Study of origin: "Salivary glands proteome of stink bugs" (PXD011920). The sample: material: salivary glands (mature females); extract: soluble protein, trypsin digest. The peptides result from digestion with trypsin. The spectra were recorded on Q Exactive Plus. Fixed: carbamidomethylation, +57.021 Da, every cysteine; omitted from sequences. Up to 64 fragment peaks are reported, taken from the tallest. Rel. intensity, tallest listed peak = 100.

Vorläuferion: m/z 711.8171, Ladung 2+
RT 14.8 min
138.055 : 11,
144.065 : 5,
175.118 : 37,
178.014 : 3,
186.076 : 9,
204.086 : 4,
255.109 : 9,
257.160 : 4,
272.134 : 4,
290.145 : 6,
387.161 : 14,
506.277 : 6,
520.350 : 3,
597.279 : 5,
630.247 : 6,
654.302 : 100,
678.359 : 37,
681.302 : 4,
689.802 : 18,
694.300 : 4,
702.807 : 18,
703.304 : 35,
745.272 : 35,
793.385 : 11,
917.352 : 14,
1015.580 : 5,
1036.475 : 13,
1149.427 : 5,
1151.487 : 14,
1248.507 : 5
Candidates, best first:
1) DRDNEDTAMTVR (confidence 99%)
Modified residues: none
Chemical formula: C54H91N19O24S
Calculated mass: 1421.6205 Da
Precursor mass error: -0.6 ppm
Explained intensity: 82%
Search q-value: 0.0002
Measured neutral mass: 1421.620 Da
Order taken from the database: N4-E5, T7-A8, M9-V11
Annotation: 175.118 y1; 255.109 b2-NH3; 257.160 y2-NH3; 272.134 b2; 387.161 b3; 506.277 y4; 630.247 b5; 654.302 y11²⁺; 678.359 y6; 702.807 p-H2O²⁺; 703.304 p-NH3²⁺; 745.272 b6; 793.385 y7; 917.352 b8; 1036.475 y9; 1151.487 y10; 1248.507 b11